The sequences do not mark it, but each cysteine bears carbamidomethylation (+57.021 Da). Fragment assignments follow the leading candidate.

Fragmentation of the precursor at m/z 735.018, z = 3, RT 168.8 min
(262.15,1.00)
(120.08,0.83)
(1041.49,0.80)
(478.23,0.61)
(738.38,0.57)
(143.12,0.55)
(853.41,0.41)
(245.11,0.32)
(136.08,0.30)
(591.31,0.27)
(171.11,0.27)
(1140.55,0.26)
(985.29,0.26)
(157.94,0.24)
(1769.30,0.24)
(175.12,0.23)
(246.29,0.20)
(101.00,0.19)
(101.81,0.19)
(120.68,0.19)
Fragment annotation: 175.12 [y1], 262.15 [y2], 478.23 [y4], 591.31 [y5], 738.38 [y6], 853.41 [y7], 1041.49 [y9], 1140.55 [y10], 171.11 [b2], 143.12 [a2], 120.08 [Imm-F], 136.08 [Imm-Y]
Assignment: GILGYTEDDVVSTDFITDSR
Chance of being right: 90%
Close rivals: -
Molecular formula: C95H147N23O37 | Intensity explained: 77% | Bond coverage: 9 of 19 | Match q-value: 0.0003 | Observed mass: 2202.032 Da | Order not fixed by the main ion series: G1-I2, L3-V10, S12-T13, T17-D18

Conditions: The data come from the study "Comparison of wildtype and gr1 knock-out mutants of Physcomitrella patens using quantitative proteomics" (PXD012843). The sample is from Physcomitrium patens. Conditions of this sample: material: protonema; treatment: high light; time: 1 h; mixed genotypes: wild type background (plastid roGFP2 sensor line) and gr1 knockout. The sample was digested using trypsin. These are HCD spectra acquired on Q Exactive.